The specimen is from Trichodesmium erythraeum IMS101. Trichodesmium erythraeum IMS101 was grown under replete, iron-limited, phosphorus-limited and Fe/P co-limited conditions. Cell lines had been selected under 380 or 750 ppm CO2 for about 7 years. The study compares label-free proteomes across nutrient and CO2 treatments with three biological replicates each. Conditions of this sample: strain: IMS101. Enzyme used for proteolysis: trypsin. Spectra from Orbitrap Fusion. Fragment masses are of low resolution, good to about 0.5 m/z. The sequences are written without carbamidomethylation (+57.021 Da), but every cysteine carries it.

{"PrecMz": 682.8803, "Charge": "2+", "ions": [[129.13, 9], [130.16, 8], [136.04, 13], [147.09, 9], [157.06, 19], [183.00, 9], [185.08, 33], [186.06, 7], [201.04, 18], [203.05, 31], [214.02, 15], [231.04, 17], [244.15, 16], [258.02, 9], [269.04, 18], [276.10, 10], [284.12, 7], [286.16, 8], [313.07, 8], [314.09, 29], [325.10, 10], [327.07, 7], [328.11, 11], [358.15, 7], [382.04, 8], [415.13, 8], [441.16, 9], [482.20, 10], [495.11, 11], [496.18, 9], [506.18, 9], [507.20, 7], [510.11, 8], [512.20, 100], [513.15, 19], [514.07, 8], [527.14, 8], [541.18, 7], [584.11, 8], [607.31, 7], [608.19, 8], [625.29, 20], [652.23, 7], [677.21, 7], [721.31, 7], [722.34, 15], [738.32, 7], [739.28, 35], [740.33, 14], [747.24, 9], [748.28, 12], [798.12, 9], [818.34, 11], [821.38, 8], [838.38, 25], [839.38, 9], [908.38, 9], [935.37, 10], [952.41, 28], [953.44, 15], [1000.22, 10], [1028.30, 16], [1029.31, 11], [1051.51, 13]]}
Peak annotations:
147.09 y1
244.15 y2
358.15 y3
415.13 y4
512.20 y5
625.29 y6
313.07 y6^2
739.28 y7
838.38 y8
952.41 y9
1051.51 y10
185.08 b2
314.09 b3
527.14 b5
607.31 y6-H2O
721.31 y7-H2O
821.38 y8-NH3
510.11 b5-NH3
157.06 a2
286.16 a3
608.19 b6-H2O or y6-NH3
722.34 b7-H2O or y7-NH3
513.15 y5 isotope
839.38 y8 isotope
953.44 y9 isotope
Likeliest peptide: LAEVNVNLPGNPK
Chance of being right: 99%
Competing matches: none
Calculated monoisotopic mass: 1363.7460 Da
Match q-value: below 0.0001
From protein: Methyltransferase type 11 (Tery_1479, Q115Q6)
Residues: 1483-1495
Species: Trichodesmium erythraeum
Neutral mass: 1363.746 Da
Residues whose order the peaks leave open: L1-A2